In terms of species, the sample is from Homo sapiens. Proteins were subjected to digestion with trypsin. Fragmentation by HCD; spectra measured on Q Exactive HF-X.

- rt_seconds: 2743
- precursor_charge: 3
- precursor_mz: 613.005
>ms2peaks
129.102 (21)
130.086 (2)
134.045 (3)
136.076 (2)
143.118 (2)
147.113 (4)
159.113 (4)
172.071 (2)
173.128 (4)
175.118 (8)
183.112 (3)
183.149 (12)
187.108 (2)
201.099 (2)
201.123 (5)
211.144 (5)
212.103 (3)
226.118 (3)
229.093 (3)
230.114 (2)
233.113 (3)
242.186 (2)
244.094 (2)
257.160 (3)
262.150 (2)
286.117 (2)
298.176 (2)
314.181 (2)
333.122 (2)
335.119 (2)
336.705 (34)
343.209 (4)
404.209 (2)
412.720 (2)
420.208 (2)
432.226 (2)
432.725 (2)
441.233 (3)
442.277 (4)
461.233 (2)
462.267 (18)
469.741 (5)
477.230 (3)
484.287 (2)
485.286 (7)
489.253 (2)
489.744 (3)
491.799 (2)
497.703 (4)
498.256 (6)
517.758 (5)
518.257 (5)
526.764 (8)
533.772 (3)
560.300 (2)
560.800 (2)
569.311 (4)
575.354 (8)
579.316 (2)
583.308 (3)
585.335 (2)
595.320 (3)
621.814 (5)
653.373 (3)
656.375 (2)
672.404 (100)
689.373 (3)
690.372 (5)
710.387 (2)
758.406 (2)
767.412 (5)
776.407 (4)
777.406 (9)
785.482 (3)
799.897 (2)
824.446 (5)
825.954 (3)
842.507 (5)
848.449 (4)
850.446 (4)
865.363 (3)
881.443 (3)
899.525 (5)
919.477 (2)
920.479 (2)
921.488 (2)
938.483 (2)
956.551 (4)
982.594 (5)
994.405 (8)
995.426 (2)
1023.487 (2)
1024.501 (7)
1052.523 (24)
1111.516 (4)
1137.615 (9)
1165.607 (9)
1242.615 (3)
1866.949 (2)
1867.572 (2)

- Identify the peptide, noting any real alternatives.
  SVRVPNGGGGGGGLPISTVR (99%)

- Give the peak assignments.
  a2 159.113
int NG 172.071
int IS-CO 173.128
y1 175.118
int IS-H2O 183.112
int LP-CO 183.149
b2 187.108
int IS 201.123
int LP 211.144
int PN 212.103
int NGG 229.093
y2-NH3 257.160
int PIS 298.176
y6²⁺ 336.705
b3 343.209
b9-NH3²⁺ 404.209
b9²⁺ 412.720
b10-H2O²⁺ 432.226
b10²⁺ 441.233
b4 442.277
b11-NH3²⁺ 461.233
y4 462.267
b11²⁺ 469.741
b12-H2O²⁺ 489.253
b12-NH3²⁺ 489.744
b12²⁺ 498.256
b13-H2O²⁺ 517.758
b13-NH3²⁺ 518.257
b13²⁺ 526.764
y5 575.354
b14²⁺ 583.308
b6 653.373
y6 672.404
y16-H2O²⁺ 689.373
b7 710.387
b8 767.412
y7 785.482
b9 824.446
y18²⁺ 825.954
y8 842.507
y9 899.525
b11-H2O 920.479
b11 938.483
y10 956.551
b13 1052.523
a14 1137.615
b14 1165.607

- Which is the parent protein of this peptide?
  Cyclin-dependent kinase 4 (CDK4, P11802), residues 36 to 55.

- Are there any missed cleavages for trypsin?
  Yes, 1: after R3.

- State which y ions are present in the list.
  y1, y4, y5, y6, y7, y8, y9, y10 and y18.